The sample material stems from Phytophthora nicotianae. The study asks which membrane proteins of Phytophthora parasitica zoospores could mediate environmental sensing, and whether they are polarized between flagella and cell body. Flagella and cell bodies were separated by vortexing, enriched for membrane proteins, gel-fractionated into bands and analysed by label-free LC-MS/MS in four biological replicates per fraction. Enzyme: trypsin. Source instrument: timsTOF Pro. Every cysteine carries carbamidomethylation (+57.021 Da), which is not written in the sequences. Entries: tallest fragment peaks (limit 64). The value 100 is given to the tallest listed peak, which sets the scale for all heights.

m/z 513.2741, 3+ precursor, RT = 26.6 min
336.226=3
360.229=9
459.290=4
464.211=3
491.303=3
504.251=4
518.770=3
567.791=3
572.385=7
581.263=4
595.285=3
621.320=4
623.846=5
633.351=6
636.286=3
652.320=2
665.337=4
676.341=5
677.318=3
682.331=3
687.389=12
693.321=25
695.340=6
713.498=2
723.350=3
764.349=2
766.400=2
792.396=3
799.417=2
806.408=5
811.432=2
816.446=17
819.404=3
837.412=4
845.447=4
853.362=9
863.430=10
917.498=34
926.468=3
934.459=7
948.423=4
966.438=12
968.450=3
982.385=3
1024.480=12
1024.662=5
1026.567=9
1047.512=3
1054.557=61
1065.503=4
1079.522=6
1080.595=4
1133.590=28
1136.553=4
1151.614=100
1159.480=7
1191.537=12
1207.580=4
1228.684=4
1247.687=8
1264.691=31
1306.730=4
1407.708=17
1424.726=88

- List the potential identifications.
  LCLPHTEDIVAAAK
Probability: 0.99

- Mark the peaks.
  y11	1151.614
y13	1424.726
y10	1054.557
y9	917.498
y12	1264.691
y11-H2O	1133.590
internal-PHTEDI	693.321
y13-NH3	1407.708
y8	816.446
b8	966.438
y4	360.229
y6	572.385
b9	1079.522
y12-H2O++	623.846
y5	459.290
b8-H2O	948.423
b5	621.320
y10-H2O++	518.770
y11-NH3++	567.791
y8-NH3	799.417